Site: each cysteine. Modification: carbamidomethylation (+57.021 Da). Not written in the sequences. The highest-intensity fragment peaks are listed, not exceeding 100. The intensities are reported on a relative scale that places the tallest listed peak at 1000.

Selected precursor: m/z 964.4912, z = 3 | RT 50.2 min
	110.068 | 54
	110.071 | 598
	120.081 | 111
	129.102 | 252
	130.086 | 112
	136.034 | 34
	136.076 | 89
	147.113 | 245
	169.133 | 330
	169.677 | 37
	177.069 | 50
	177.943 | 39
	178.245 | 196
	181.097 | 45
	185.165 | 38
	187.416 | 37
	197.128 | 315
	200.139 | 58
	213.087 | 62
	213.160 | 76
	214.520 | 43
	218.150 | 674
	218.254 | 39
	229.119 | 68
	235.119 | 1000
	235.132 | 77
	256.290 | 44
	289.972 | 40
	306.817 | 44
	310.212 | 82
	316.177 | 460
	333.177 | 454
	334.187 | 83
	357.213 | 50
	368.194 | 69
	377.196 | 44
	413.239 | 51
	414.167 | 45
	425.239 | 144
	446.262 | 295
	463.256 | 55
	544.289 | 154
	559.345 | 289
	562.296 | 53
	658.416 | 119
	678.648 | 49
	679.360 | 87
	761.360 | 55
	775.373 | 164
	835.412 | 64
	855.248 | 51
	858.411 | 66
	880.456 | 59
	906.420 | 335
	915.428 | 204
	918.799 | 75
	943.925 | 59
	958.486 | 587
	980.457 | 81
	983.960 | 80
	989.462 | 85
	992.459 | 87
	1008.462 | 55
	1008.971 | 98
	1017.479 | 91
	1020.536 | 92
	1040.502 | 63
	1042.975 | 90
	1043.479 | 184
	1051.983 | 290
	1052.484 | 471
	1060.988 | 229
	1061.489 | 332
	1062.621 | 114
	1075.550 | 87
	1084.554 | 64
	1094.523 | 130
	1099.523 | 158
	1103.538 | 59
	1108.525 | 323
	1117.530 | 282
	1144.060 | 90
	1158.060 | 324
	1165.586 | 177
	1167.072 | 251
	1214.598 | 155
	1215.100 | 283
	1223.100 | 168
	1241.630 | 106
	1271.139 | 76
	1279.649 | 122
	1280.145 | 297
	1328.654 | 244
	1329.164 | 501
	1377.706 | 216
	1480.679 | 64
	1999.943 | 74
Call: HPVIDYQAGSLRDDFDFGSLVLIDAK, probability 50%; HPVIDYQAGSIRDDFDFGSLVLIDAK, probability 50%
Fragment annotation, assuming the first: b2 = 235.119, y2 = 218.150, immonium H = 110.071, prec-H2O+++ = 958.486, b24-H2O++ M+1 = 1329.164, b19-NH3++ = 1052.484, b3-H2O = 316.177, y3 = 333.177, b16-H2O++ = 906.420, b19++ M+1 = 1061.489, PV-CO internal = 169.133, b21-H2O++ = 1158.060, b20-H2O++ = 1108.525, PV internal = 197.128, b23++ = 1280.145, y4 = 446.262, b19-H2O++ = 1051.983, y5 = 559.345, b22-NH3++ = 1215.100, b20++ = 1117.530, y1-H2O = 129.102, b21++ = 1167.072, y1 = 147.113, b24-H2O++ = 1328.654, b19++ = 1060.988, y25++ = 1377.706, b16++ = 915.428, y21++ = 1165.586, y22++ = 1223.100, b14-H2O++ = 775.373, b22-H2O++ = 1214.598, b5-H2O = 544.289, PVID internal = 425.239, y23++ = 1279.649, y6 = 658.416, y10 = 1062.621, y1-NH3 = 130.086, immonium F = 120.081, b18-H2O++ M+1 = 1008.971, b18++ = 1017.479, immonium Y = 136.076, y20-NH3++ = 1075.550, b3 = 334.187, PVI internal = 310.212, b17-NH3++ = 980.457, b23-H2O++ = 1271.139, VI internal = 213.160, y25+++ = 918.799, ID internal = 229.119, b7-H2O = 835.412, y2-H2O = 200.139, b18-H2O++ = 1008.462, b5 = 562.296, LIDA internal = 413.239, GSLV internal = 357.213, VI-CO internal = 185.165

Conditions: The analysed material came from Prevotella intermedia ATCC 25611 = DSM 20706. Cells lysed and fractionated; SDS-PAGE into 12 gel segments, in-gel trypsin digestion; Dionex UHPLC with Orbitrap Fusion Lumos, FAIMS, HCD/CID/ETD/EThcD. The sample: strain: ATCC 25611. Digested with trypsin. Instrument used: Orbitrap Fusion Lumos. Fragmentation used: HCD.